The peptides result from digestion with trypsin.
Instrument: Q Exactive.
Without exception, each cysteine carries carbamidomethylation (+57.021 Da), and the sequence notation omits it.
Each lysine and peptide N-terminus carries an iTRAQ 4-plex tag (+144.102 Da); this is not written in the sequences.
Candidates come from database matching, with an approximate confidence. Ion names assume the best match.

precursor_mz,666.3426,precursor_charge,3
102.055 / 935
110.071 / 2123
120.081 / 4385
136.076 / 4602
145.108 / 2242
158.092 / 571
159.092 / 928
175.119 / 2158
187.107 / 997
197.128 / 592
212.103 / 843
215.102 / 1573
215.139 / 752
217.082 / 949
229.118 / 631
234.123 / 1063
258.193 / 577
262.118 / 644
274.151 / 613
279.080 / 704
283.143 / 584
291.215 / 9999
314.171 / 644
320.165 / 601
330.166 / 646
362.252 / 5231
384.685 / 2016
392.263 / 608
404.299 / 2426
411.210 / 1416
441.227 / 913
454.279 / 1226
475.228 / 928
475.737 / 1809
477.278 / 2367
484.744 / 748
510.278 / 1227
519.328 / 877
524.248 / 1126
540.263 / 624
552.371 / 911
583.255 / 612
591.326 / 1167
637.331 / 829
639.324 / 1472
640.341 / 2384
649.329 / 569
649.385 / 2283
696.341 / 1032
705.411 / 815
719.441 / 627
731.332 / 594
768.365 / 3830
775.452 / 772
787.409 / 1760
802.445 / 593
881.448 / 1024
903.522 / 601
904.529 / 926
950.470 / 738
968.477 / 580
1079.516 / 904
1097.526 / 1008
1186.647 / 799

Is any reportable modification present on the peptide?
Negative.

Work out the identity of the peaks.
y1 +K = 291.215, y2 +A = 362.252, y3 +D = 477.278, y4 +Y = 640.341, y5 +F = 787.409, b1 +E = 274.151, b2 +H = 411.210, b3 +V = 510.278, b4 +E = 639.324, b4^2 = 320.165, b5 +E = 768.365, b5^2 = 384.685, b6 +I = 881.448, b6^2 = 441.227, b7 +S = 968.477, b7^2 = 484.744, b8 +E = 1097.526, b7-H2O = 950.470, b7-H2O^2 = 475.737, b8-H2O = 1079.516, b8-H2O^2 = 540.263, SE internal = 217.082, VE internal = 229.118, EIS internal = 330.166, imm. E = 102.055, imm. H = 110.071, imm. F = 120.081, imm. Y = 136.076, tag ion = 145.108

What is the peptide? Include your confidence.
EHVEEISELFYDAK, secure

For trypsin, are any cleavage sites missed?
Missed cleavages: none.